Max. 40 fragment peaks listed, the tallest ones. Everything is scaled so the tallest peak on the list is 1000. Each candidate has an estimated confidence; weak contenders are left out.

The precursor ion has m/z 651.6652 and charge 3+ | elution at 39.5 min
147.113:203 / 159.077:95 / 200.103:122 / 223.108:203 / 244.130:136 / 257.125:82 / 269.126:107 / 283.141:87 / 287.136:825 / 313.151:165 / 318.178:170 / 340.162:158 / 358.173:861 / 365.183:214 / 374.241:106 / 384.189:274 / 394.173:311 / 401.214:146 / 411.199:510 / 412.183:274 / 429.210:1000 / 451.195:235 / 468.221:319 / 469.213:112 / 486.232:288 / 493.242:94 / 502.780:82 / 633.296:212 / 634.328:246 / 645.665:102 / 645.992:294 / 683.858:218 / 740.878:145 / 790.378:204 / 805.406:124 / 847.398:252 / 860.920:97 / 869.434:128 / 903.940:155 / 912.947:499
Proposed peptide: KSQENPGNLPRNEDNLK
Certainty: 99%
Mass error: +1.3 ppm; Share of listed intensity explained: 27%; Bonds covered: 8 of 16; Protein match: Protein FAM234A (Fam234a, Q8C0Z1); Protein's organism: Mus musculus; Observed mass: 1951.974 Da; Order not fixed by the main ion series: P6-D14
Assignments:
147.113:203 = y1 / 159.077:95 = unassigned / 200.103:122 = unassigned / 223.108:203 = unassigned / 244.130:136 = unassigned / 257.125:82 = unassigned / 269.126:107 = NPG internal / 283.141:87 = unassigned / 287.136:825 = unassigned / 313.151:165 = unassigned / 318.178:170 = unassigned / 340.162:158 = unassigned / 358.173:861 = unassigned / 365.183:214 = unassigned / 374.241:106 = y3 / 384.189:274 = unassigned / 394.173:311 = unassigned / 401.214:146 = unassigned / 411.199:510 = unassigned / 412.183:274 = unassigned / 429.210:1000 = unassigned / 451.195:235 = unassigned / 468.221:319 = unassigned / 469.213:112 = unassigned / 486.232:288 = unassigned / 493.242:94 = unassigned / 502.780:82 = unassigned / 633.296:212 = unassigned / 634.328:246 = unassigned / 645.665:102 = precursor-H2O 3+ / 645.992:294 = precursor-NH3 3+ / 683.858:218 = y12 2+ / 740.878:145 = y13 2+ / 790.378:204 = b14 2+ / 805.406:124 = y14 2+ / 847.398:252 = b15 2+ / 860.920:97 = y15-NH3 2+ / 869.434:128 = y15 2+ / 903.940:155 = b16 2+ / 912.947:499 = y16 2+

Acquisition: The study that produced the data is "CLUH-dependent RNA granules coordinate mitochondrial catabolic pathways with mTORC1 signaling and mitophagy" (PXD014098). Source species: Mus musculus. Sample details: material: primary hepatocytes; genotype: liver-specific Cluh knockout. The protease here was trypsin. Instrument: Q Exactive; fragmentation: HCD.